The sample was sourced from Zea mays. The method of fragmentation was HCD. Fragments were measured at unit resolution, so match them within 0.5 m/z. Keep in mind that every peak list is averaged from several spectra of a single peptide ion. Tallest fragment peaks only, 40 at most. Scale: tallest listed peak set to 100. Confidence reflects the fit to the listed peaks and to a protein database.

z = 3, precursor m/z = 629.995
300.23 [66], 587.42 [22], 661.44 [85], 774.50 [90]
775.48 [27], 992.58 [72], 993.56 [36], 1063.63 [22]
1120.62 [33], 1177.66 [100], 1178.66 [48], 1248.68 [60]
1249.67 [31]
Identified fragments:
661.44 y5
774.50 y6 +L
992.58 y8 +FA
1063.63 y9 +A
1120.62 y10 +G
1177.66 y11 +G
1248.68 y12 +A
300.23 b3 +LGE
775.48 y6 isotope
993.56 y8 isotope
1178.66 y11 isotope
1249.67 y12 isotope
Peptide matches:
1. LGEVGALAGGAFALYEGHR (probable, 90%)
Modifications: none; Cleavages seen: 8 of 18; Residues the ladder does not order: L1-E3, V4-L7, F12-A13, Y15-R19